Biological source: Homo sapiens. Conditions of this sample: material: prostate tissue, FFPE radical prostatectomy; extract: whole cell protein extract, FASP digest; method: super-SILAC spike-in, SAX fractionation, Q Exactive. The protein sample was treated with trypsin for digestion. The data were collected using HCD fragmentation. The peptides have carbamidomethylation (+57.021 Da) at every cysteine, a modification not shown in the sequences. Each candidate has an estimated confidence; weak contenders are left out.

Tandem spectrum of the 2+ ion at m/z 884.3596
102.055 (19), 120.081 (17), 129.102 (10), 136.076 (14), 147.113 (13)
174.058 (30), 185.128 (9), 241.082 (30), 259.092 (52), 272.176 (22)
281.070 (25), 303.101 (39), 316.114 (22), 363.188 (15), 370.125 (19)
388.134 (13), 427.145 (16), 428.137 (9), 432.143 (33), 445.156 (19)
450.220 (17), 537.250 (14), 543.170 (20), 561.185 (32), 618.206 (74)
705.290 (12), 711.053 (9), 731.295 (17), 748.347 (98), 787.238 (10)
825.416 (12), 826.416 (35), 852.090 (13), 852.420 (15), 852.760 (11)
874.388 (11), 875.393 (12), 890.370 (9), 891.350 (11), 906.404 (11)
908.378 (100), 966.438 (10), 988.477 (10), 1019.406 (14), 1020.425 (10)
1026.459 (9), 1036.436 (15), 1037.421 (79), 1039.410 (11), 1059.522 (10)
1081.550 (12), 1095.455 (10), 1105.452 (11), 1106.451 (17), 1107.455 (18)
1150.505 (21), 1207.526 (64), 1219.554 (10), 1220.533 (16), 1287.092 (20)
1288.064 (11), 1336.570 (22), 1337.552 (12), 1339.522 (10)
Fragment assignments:
y1	147.11
y3	363.19
y4	450.22
y5	537.25
y7	748.35
y8	908.38
y9	1037.42
y10	1150.51
y11	1207.53
y12	1336.57
b1	174.06
b2	303.10
b3	432.14
b4	561.19
b5	618.21
b6	731.30
y1-H2O	129.10
y8-H2O	890.37
y8-NH3	891.35
y9-H2O	1019.41
b4-H2O	543.17
internal EE-H2O	241.08
internal EE	259.09
internal EEG	316.11
internal EEE-H2O	370.13
internal EEE	388.13
internal EEEG	445.16
E immonium	102.06
Call: [+42.0106]-MEEEGLECPNSSSEK
ID confidence: confident
Formula: C69H110N18O32S2 | Calculated mass: 1766.6975 Da | Error: +4.0 ppm | Bond coverage: 12 of 14 | Protein: Putative pre-mRNA-splicing factor ATP-dependent RNA helicase DHX32 (DHX32, Q7L7V1) | Precursor neutral mass: 1766.705 Da